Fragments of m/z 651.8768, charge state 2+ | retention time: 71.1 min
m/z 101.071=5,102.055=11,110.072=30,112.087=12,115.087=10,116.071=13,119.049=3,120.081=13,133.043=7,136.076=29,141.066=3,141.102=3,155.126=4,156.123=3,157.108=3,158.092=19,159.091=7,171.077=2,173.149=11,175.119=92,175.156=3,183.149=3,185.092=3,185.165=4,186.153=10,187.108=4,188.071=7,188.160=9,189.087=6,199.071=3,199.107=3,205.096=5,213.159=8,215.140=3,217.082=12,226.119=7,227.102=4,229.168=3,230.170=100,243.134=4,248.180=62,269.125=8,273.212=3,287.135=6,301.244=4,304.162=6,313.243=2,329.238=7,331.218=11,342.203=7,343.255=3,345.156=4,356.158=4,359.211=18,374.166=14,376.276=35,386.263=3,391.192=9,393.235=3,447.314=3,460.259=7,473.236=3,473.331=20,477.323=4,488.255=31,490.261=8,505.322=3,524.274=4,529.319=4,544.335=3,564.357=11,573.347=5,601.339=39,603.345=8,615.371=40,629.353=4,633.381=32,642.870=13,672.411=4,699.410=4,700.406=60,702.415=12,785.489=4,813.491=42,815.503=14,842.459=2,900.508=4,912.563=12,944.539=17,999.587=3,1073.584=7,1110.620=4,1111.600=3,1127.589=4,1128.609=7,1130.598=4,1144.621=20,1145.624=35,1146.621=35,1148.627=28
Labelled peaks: 175.12 [y1 +R]; 304.16 [y2 +E]; 391.19 [y3 +S]; 490.26 [y4 +V]; 603.35 [y5 +L]; 702.42 [y6 +V]; 815.50 [y7 +L]; 944.54 [y8 +E]; 359.21 [b1 +(+229.16)-E]; 488.26 [b2 +E]; 601.34 [b3 +L]; 700.41 [b4 +V]; 813.49 [b5 +L]; 912.56 [b6 +V]; 999.59 [b7 +S]; 157.11 [y1-H2O]; 158.09 [y1-NH3]; 287.14 [y2-NH3]; 374.17 [y3-NH3]; 473.24 [y4-NH3]; 1110.62 [b8-H2O]; 331.22 [a1]; 460.26 [a2]; 573.35 [a3]; 672.41 [a4]; 642.87 [precursor-H2O++]; 342.20 [int. ELV]; 102.06 [Imm-E]; 112.09 [Imm-R-NH3]; 230.17 [intact tag]
Leading candidate: (+229.16)-EELVLVSER, high
PTMs: a TMT 6/10/11-plex tag on the N-terminus
Monoisotopic mass: 1301.7394 Da
Mass error: -0.2 ppm
Explained intensity: 47%
Backbone bonds with an ion: 8 of 8
Measured neutral mass: 1301.739 Da
Residues the ladder does not order: none

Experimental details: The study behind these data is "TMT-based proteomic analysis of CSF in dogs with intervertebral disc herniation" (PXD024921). The biological source of the sample is Canis lupus familiaris. Sample conditions: material: cerebrospinal fluid; multiplexed groups: intervertebral disc herniation and healthy control, with pooled internal standard. Digestion enzyme: trypsin. What were the spectra measured on? Q Exactive Plus.